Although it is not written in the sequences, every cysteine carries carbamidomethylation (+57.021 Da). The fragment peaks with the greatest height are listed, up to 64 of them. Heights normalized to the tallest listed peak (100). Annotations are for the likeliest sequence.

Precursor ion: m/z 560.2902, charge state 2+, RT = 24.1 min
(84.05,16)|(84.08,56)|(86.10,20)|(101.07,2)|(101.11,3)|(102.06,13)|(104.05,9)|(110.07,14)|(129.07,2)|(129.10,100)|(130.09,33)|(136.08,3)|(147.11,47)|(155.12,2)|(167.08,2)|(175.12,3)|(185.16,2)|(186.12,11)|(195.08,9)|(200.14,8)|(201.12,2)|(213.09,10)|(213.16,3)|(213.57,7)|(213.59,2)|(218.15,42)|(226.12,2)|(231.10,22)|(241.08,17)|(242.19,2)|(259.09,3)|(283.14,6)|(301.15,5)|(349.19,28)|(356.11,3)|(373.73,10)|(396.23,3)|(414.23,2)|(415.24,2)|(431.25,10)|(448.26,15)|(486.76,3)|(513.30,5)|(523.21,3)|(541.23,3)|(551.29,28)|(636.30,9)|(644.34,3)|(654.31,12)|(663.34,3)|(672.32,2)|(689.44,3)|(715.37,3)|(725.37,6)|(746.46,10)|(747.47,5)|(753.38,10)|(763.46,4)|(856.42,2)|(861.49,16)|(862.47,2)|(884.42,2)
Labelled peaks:
y_1 +K: 147.11
y_2 +A: 218.15
y_3 +M: 349.19
y_4 +V: 448.26
y_6 +KL: 689.44
y_7 +G: 746.46
y_7++: 373.73
y_8 +D: 861.49
y_8++: 431.25
b_2 +EE: 259.09
b_6: 672.32
y_1-H2O: 129.10
y_1-NH3: 130.09
y_2-H2O: 200.14
y_2-NH3: 201.12
y_9-H2O++: 486.76
b_2-H2O: 241.08
b_3-H2O: 356.11
b_5-H2O: 541.23
b_6-H2O: 654.31
b_7-H2O: 753.38
b_8-H2O: 884.42
a_1: 102.06
a_2: 231.10
p-H2O++: 551.29
LV-CO internal: 185.16
GK internal: 186.12
LV internal: 213.16
KL internal: 242.19
DGKL internal: 414.23
LVMA internal: 415.24
imm(E-H2O): 84.05
imm(K-NH3): 84.08
imm(L/I): 86.10
imm(K): 101.11
imm(M): 104.05
Candidate sequences:
#1 EEDGKLVMAK, probability 99%
Calculated mass: 1118.5642 Da; Error: +1.5 ppm; Explained intensity: 83%; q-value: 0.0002; Species: Dreissena polymorpha; Order not shown by the fragments: K5-L6

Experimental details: This sample is of Dreissena polymorpha origin. For digestion, trypsin was used. Measured on Q Exactive.